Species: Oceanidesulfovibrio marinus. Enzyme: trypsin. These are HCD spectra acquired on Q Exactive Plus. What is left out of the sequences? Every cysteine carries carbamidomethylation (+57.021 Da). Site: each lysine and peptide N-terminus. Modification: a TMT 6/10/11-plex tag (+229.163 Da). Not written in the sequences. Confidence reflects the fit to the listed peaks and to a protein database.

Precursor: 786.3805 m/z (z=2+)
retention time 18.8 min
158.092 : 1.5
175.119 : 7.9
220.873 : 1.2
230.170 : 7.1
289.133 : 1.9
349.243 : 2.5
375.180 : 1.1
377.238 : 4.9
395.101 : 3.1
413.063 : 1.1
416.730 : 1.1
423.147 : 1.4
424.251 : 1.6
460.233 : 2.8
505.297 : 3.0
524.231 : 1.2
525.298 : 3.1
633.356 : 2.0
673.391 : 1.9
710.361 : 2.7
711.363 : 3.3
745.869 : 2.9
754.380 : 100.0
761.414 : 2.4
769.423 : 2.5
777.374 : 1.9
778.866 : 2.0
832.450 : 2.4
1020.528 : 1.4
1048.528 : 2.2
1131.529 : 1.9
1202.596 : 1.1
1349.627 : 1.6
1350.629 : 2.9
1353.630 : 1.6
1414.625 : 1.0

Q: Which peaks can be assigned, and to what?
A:
* 175.119 = y1 +R
* 524.231 = y4 +M(+15.99)AM
* 377.238 = b1 +F
* 505.297 = b2 +Q
* 633.356 = b3 +Q
* 761.414 = b4 +Q
* 832.450 = b5 +A
* 1048.528 = b7 +SE
* 158.092 = y1-NH3
* 289.133 = y2-NH3
* 460.233 = y4-CH4SO
* 1202.596 = b9-CH4SO
* 349.243 = a1
* 1020.528 = a7
* 754.380 = parent-CH4SO 2+
* 777.374 = parent-H2O 2+
* 230.170 = whole tag

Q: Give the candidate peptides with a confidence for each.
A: FQQQASEM(+15.99)AMR, 0.85 / FQQQASEMAM(+15.99)R, 0.10
Too few site-determining ions to place the modification firmly.

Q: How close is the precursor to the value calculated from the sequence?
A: Error +1.9 ppm vs. calculated m/z 786.3790.